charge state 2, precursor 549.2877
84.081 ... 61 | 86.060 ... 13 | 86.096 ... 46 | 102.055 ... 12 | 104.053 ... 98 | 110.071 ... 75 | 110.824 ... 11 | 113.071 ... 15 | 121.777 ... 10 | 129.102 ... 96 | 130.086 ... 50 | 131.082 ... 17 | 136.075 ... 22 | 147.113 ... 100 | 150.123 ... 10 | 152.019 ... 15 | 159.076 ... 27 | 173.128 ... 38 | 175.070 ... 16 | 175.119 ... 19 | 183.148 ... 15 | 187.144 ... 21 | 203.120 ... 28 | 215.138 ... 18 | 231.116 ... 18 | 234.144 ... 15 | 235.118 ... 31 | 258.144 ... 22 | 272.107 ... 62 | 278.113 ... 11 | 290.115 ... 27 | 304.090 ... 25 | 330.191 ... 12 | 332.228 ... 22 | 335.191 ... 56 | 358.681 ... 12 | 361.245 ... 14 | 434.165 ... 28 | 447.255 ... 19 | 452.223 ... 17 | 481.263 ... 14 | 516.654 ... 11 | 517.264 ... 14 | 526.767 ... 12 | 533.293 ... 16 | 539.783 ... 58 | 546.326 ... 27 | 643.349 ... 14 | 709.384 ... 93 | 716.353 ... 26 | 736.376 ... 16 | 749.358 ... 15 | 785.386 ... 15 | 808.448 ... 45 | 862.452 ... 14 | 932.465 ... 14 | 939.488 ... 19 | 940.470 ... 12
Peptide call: GTMVYVDGKK (confidence 0.99)
Explained intensity: 47% | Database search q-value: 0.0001
Peak labels: {"imm K-NH3": 84.081, "imm M": 104.053, "y1-H2O": 129.102, "y1-NH3": 130.086, "a2": 131.082, "imm Y": 136.075, "y1": 147.113, "b2": 159.076, "b3-H2O": 272.107, "b3": 290.115, "y3": 332.228, "y4": 447.255, "y5": 546.326, "y6": 709.384, "y7": 808.448, "y8": 939.488}

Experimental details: Origin (species): Maribacter sp. MAR_2009_72. The sample: strain: MAR_2009_72 (DSM 29384); material: cells; medium: HaHa_100V with 0.3 g/L casamino acids; treatment: galactose; dose: 2 g/L; time: harvest at OD600 0.25. The protease used was trypsin. Note that the data were acquired on Q Exactive HF with HCD fragmentation.